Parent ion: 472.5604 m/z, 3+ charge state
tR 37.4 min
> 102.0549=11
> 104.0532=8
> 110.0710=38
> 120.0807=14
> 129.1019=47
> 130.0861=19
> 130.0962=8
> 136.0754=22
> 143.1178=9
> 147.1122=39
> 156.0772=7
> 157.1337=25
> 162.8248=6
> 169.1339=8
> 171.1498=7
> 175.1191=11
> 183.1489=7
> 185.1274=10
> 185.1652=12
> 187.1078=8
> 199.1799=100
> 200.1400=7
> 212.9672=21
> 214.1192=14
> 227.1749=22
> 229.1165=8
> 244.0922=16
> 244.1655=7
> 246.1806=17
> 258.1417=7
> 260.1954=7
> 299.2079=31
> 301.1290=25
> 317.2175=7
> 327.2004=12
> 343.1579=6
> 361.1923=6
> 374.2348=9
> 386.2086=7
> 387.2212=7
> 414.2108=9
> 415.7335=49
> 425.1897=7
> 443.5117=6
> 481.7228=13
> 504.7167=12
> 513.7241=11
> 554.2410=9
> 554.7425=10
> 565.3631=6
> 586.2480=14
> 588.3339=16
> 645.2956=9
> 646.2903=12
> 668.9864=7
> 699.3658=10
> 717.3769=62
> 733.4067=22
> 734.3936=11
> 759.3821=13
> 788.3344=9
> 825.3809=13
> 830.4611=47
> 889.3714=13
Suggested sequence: IIYHTSFEM(+15.99)MK
Confidence: 50%
Alternative assignments: IIYHTSFEMM(+15.99)K (confidence 45%)
Protein match: Sulfotransferase 1B1 (SULT1B1, Q3T0Y3)
Ions assigned, taking the likeliest candidate:
199.1799 → a2
129.1019 → y1-H2O
147.1122 → y1
110.0710 → imm(H)
136.0754 → imm(Y)
227.1749 → b2
130.0861 → y1-NH3
120.0807 → imm(F)
586.2480 → y9-H2O++
889.3714 → y7
481.7228 → y8-CH4SO++
825.3809 → y7-CH4SO
504.7167 → y8-H2O++
513.7241 → y8++
102.0549 → imm(E)
788.3344 → y6
554.2410 → y4
104.0532 → imm(M)
425.1897 → y3
361.1923 → y3-CH4SO

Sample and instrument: The material is from Bos taurus. Conditions of this sample: strain: German Holstein; material: kidney cortex and medulla; medium: total mixed ration, 15% crude protein. The protease here was trypsin. The peptides were measured on Q Exactive HF.